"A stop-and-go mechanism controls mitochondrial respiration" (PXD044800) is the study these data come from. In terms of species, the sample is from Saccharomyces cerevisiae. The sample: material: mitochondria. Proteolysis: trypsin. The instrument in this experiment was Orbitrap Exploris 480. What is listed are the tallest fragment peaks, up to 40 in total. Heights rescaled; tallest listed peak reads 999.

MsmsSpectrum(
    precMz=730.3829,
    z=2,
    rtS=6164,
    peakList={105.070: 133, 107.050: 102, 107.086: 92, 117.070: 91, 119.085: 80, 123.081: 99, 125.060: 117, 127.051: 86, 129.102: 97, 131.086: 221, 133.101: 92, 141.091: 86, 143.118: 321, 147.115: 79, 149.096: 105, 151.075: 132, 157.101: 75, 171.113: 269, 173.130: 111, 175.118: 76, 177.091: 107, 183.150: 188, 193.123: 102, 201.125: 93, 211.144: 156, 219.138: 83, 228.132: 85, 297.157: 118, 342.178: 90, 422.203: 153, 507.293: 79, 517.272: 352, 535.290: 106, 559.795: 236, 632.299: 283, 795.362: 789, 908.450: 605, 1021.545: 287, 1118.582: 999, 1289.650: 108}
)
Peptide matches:
1. GLGNPLLYDGVE(cam)R, 70%
Assignments:
143.118 → a2
171.113 → b2
175.118 → y1
183.150 → internal PL-CO
211.144 → internal PL
228.132 → b3
342.178 → b4
422.203 → b5-NH3
517.272 → y4
535.290 → b6-NH3
559.795 → y9++
632.299 → y5
795.362 → y6
908.450 → y7
1118.582 → y9
1289.650 → y11